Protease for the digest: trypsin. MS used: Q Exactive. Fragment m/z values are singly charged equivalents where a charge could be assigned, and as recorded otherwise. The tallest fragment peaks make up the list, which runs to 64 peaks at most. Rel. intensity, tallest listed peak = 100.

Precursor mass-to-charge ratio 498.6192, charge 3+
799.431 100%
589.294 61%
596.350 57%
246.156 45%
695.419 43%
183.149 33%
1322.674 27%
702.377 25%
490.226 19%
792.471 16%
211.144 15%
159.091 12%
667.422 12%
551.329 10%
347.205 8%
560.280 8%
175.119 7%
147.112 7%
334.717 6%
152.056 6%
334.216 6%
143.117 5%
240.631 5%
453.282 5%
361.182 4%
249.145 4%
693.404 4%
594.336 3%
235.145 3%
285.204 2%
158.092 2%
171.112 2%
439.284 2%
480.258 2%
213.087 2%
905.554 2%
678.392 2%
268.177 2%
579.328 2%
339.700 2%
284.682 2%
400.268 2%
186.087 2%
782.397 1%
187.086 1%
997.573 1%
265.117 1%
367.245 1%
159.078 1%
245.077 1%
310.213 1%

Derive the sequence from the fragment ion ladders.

Precursor m/z = 498.6192, charge = 3+, neutral mass = 1492.836 Da.

y series from the C-terminal end, starting value H2O + H+ (19.018):
y1 175.119: +156.101 = R
y2 246.156: +71.037 = A
y3 361.182: +115.026 = D
y4 490.226: +129.044 = E
y5 589.294: +99.068 = V
y6 702.377: +113.083 = L/I
y7 799.431: +97.054 = P
y9 997.573: +198.142 = a mass that would fit V + V
Spacing between the final y ion and MH+: 496.27 = residues not identified by this step

b-ion series, N-terminus onward, starting at 1.007 (a proton):
b2 285.204: +284.197 = a gap consistent with K + R
b? 596.350: +311.146 = residues not identified by this step
b? 695.419: +99.069 = V
b? 792.471: +97.052 = P
b? 905.554: +113.083 = L/I

From b 285.204, y 997.573 and the neutral mass: 212.07 = a gap consistent with D + P
From b 596.350, y 997.573 and the neutral mass: 99.07 = V

Sequence with mass gaps: [284.197 Da][212.07 Da]VVPLVEDAR. Each L may be isoleucine.

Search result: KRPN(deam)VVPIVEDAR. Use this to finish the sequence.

284.197 = KR (calculated 284.196)
212.07 = PN(deam) (calculated 212.080)
Whole peptide: calculated 1492.836 Da, measured 1492.836.

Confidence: 95%
Labelled peaks: {"158.092": "y1-NH3+", "175.119": "y1+", "183.149": "internal-PI-CO", "211.144": "internal-PI", "213.087": "internal-PN(deam)", "240.631": "b4-NH3++", "245.077": "internal-ED", "246.156": "y2+", "249.145": "b4++", "268.177": "b2-NH3+", "285.204": "b2+", "310.213": "internal-VPI", "339.700": "b6-NH3++", "361.182": "y3+", "453.282": "b8++", "480.258": "b4-NH3+", "490.226": "y4+", "579.328": "b5-NH3+", "589.294": "y5+", "596.350": "b5+", "667.422": "a6+", "678.392": "b6-NH3+", "695.419": "b6+", "702.377": "y6+", "782.397": "y7-NH3+", "792.471": "b7+", "799.431": "y7+", "905.554": "b8+", "997.573": "y9+"}